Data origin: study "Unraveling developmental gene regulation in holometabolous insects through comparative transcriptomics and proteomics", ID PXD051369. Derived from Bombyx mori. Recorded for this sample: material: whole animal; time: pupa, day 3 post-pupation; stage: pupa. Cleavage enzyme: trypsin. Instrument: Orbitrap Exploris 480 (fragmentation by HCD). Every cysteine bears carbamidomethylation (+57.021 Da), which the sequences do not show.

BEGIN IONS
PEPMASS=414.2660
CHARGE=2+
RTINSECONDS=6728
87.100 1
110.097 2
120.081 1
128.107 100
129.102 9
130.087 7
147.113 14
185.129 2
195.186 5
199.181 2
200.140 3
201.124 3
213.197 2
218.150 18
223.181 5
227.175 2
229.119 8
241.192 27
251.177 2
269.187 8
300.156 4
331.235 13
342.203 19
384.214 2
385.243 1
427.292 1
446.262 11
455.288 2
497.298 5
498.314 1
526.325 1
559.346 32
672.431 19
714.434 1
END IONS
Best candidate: [Acetyl]-LLLDLAK, 0.90
Modified residues: acetylation on the N-terminus | Precursor error: +1.3 ppm | Intensity explained: 93% | Bond coverage: 6 of 6 | Species: Bombyx mori | Measured neutral mass: 826.517 Da | Order not fixed by the main ion series: none
Matched peaks: 147.113 is y1; 218.150 is y2; 331.235 is y3; 446.262 is y4; 559.346 is y5; 672.431 is y6; 269.187 is b2; 497.298 is b4; 129.102 is y1-H2O; 130.087 is y1-NH3; 200.140 is y2-H2O; 201.124 is y2-NH3; 251.177 is b2-H2O; 128.107 is a1; 241.192 is a2; 185.129 is internal LA; 199.181 is internal LL-CO; 227.175 is internal LL; 229.119 is internal LD; 300.156 is internal DLA; 342.203 is internal LLD; 455.288 is internal LLDL